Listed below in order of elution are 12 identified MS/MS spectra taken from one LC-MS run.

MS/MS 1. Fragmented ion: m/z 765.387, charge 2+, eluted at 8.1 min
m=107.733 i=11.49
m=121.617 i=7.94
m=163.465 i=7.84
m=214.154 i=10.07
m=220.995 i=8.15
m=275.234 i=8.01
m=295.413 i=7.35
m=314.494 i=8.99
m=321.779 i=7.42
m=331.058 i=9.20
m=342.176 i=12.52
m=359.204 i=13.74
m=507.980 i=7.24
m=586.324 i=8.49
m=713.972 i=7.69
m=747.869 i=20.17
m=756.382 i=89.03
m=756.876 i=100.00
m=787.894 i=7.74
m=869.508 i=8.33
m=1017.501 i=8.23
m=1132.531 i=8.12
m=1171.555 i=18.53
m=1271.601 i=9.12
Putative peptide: QIRDTENSVQPSR, highly likely
Bonds covered: 4 of 12
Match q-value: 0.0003
Fragment assignments:
y3: 359.204
y5: 586.324
y9: 1017.501
y10: 1132.531
b10: 1171.555
y3-NH3: 342.176
y11-NH3: 1271.601
a2: 214.154
parent-H2O++: 756.382
parent-NH3++: 756.876

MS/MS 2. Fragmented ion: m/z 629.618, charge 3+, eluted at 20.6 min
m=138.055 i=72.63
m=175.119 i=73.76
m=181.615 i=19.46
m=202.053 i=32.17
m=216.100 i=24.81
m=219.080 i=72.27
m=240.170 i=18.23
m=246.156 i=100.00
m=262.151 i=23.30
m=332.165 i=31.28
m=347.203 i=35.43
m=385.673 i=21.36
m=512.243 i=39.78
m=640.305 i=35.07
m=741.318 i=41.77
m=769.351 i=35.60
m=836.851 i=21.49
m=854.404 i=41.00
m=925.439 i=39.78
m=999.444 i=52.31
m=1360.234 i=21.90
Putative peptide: SQEQSATGVTEEQYSSR, highly likely
Bonds covered: 7 of 16
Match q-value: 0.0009
Fragment assignments:
y1: 175.119
y2: 262.151
y4: 512.243
y5: 640.305
y6: 769.351
y8: 999.444
b2: 216.100

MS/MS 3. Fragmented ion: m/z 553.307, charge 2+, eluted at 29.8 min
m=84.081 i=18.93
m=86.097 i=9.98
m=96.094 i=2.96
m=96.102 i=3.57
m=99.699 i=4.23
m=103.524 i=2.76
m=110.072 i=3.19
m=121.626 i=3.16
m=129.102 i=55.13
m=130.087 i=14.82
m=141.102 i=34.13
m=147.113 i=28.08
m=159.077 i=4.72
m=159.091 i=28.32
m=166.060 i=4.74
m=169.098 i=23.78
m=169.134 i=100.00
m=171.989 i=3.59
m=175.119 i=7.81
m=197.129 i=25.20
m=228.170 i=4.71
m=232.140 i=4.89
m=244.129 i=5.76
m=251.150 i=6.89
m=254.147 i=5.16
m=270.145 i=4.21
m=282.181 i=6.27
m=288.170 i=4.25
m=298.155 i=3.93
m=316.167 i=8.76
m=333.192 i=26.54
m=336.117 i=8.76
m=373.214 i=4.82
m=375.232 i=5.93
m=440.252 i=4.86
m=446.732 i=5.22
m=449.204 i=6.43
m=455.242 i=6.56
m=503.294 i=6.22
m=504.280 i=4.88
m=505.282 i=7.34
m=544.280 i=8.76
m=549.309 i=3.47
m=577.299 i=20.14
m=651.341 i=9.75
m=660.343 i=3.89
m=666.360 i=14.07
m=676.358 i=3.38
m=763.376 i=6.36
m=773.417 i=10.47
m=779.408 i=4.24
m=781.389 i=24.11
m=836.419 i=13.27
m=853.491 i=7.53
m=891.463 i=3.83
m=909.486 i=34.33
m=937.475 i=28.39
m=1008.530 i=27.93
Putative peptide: PVKDYGIWK, almost certain
Bonds covered: 7 of 8
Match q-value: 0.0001
Fragment assignments:
y1: 147.113
y2: 333.192
y4: 503.294
y5: 666.360
y6: 781.389
y7: 909.486
y7++: 455.242
b2: 197.129
b4: 440.252
b6: 660.343
b7: 773.417
y1-H2O: 129.102
y1-NH3: 130.087
y2-NH3: 316.167
y6-H2O: 763.376
y7-H2O: 891.463
y7-NH3++: 446.732
a2: 169.134
internal VK: 228.170
internal KD: 244.129
internal DYG: 336.117
internal DYGI: 449.204
imm K-NH3: 84.081
imm L/I: 86.097
imm W: 159.091

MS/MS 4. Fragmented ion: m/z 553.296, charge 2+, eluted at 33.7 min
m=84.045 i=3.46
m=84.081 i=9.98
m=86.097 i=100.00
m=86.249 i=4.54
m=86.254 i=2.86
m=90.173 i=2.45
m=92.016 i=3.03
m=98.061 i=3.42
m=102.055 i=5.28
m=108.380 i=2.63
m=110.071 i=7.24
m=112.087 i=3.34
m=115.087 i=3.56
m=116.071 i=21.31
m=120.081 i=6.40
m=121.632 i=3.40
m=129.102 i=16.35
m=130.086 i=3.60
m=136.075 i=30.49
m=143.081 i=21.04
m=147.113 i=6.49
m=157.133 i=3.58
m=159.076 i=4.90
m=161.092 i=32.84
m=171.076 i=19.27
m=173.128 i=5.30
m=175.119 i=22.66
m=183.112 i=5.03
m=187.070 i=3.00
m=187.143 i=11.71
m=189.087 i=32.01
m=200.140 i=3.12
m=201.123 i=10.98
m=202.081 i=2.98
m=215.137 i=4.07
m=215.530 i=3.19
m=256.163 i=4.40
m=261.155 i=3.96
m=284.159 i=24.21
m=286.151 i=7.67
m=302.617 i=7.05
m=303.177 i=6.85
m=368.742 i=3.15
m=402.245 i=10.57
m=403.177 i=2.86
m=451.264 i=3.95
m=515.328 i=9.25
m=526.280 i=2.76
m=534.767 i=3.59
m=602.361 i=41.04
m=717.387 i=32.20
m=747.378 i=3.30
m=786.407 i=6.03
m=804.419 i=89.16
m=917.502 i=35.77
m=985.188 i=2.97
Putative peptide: STLSDSLVQR, almost certain
Bonds covered: 8 of 9
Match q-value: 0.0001
Fragment assignments:
y1: 175.119
y2: 303.177
y3: 402.245
y4: 515.328
y5: 602.361
y6: 717.387
y7: 804.419
y8: 917.502
b2: 189.087
y2-NH3: 286.151
y7-H2O: 786.407
b2-H2O: 171.076
b3-H2O: 284.159
a2: 161.092
internal LS-CO: 173.128
internal LS-H2O: 183.112
internal TL-CO: 187.143
internal LS: 201.123
internal TL: 215.137
imm Q-NH3: 84.045
imm L/I: 86.097
imm R-NH3: 112.087

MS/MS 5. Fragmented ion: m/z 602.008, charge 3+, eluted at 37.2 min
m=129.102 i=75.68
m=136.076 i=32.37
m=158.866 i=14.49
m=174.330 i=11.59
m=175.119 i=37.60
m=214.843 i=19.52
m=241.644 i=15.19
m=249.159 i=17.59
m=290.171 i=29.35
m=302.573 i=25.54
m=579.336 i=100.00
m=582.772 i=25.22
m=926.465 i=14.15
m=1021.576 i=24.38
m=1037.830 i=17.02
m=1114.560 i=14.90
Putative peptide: VKQGQEITEVLPHGLR, highly likely
Bonds covered: 4 of 15
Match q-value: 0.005
Fragment assignments:
y1: 175.119
y4++: 241.644
y5: 579.336
y5++: 290.171
y9: 1021.576

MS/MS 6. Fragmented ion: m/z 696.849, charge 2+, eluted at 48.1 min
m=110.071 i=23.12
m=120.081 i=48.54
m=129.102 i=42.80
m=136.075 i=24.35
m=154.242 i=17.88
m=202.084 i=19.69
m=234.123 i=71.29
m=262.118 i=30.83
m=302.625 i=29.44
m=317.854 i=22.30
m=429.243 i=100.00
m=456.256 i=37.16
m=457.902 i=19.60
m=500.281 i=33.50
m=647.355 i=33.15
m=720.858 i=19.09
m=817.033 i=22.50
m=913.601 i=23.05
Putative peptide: NFENQIFAPGQK, highly likely
Bonds covered: 4 of 11
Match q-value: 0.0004
Fragment assignments:
y4: 429.243
y5: 500.281
y6: 647.355
b2: 262.118
y1-H2O: 129.102
a2: 234.123
imm F: 120.081

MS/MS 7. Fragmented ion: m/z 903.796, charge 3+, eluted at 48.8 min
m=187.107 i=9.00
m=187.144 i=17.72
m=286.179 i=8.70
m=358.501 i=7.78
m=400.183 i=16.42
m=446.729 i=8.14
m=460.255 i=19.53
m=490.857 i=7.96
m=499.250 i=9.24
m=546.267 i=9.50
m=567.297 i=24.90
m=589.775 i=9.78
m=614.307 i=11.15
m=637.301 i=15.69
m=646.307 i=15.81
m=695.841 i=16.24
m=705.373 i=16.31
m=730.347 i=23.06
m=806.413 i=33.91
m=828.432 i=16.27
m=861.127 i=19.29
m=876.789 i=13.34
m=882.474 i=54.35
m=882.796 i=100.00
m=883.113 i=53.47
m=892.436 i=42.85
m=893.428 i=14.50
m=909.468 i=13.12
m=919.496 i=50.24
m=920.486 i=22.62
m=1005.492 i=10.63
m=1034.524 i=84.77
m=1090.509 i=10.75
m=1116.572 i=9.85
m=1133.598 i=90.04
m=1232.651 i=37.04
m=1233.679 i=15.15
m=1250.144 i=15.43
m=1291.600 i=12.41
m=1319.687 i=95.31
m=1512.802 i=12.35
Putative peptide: LTGM(+15.99)AM(+15.99)RVPTSNVSVVDLTC(+57.02)RLEK, highly likely
Bonds covered: 9 of 23
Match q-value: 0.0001
Fragment assignments:
y5: 705.373
y6: 806.413
y7: 919.496
y7++: 460.255
y8: 1034.524
y9: 1133.598
y9++: 567.297
y10: 1232.651
y11: 1319.687
y16++: 909.468
b8: 892.436
b8++: 446.729
b12: 1291.600
b12++: 646.307
b13++: 695.841
y9-NH3: 1116.572
b8-CH4SO: 828.432
b12-H2O++: 637.301
b14-H2O++: 730.347
a2: 187.144
internal VS: 187.107
internal PTSN: 400.183
internal PTSNV: 499.250

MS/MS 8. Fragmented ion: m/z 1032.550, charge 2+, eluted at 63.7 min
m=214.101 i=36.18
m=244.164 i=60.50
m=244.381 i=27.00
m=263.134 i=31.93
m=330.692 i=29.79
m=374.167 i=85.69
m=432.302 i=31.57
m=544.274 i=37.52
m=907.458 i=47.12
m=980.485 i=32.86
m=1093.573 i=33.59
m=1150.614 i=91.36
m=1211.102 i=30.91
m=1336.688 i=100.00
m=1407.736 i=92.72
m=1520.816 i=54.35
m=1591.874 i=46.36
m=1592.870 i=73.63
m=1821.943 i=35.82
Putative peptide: SSAQVALAWGINEGHSVLPK, highly likely
Bonds covered: 7 of 19
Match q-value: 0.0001
Fragment assignments:
y2: 244.164
y11: 1150.614
y12: 1336.688
y13: 1407.736
y14: 1520.816
y15: 1591.874
b4: 374.167
b6: 544.274
y15 iso1: 1592.870

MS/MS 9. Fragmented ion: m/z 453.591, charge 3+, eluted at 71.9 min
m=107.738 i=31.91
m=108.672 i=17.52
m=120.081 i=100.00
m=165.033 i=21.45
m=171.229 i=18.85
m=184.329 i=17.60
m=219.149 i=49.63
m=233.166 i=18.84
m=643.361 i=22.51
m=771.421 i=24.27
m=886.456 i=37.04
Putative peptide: VFLLDQALHFR, highly likely
Bonds covered: 3 of 10
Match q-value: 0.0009
Fragment assignments:
y5: 643.361
y6: 771.421
y7: 886.456
a2: 219.149
imm F: 120.081

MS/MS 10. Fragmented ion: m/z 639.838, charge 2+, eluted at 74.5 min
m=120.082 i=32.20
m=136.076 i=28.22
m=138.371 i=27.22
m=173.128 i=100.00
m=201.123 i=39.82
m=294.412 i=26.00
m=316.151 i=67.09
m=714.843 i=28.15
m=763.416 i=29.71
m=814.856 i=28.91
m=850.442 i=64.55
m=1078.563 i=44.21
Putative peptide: SLDLSVQDVFR, highly likely
Bonds covered: 4 of 10
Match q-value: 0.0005
Fragment assignments:
y6: 763.416
y7: 850.442
y9: 1078.563
b2: 201.123
b3: 316.151
a2: 173.128
imm F: 120.082

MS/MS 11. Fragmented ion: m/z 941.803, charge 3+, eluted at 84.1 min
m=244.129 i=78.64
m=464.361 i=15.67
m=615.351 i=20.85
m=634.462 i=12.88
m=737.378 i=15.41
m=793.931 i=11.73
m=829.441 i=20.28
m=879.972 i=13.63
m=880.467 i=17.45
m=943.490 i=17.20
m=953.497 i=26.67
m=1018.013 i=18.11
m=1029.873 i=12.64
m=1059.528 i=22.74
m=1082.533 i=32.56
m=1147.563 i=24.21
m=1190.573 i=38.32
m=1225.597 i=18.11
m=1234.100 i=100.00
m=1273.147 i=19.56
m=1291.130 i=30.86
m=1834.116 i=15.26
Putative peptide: TAAISSEEEFTALEDNAETILSAVRR, highly likely
Bonds covered: 11 of 25
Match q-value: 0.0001
Fragment assignments:
y11++: 615.351
y13++: 737.378
y14++: 793.931
y15++: 829.441
y16++: 879.972
y17++: 953.497
y18++: 1018.013
y19++: 1082.533
y21++: 1190.573
y22++: 1234.100
b3: 244.129
y22-NH3++: 1225.597
y16++ iso1: 880.467

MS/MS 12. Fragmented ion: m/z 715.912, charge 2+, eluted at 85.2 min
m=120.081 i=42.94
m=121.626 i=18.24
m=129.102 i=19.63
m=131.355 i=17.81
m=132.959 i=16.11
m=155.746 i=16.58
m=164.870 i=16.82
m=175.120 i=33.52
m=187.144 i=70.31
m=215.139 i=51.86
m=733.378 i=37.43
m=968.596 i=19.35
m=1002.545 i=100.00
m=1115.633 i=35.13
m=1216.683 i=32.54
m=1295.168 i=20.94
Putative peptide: TLTLGLVWQLMR, highly likely
Bonds covered: 5 of 11
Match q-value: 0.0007
Fragment assignments:
y1: 175.120
y5: 733.378
y8: 1002.545
y9: 1115.633
y10: 1216.683
b2: 215.139
a2: 187.144

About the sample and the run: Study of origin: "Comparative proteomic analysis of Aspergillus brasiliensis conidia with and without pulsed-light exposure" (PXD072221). The biological material was derived from Aspergillus brasiliensis CBS 101740. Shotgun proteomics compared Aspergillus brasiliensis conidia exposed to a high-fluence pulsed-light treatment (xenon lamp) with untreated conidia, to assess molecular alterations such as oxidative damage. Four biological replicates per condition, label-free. Experimental condition: strain: CBS 101740; material: conidia; treatment: pulsed light; dose: 1.24 J/cm2. Digestion was done with trypsin. The measurements were made on Q Exactive HF.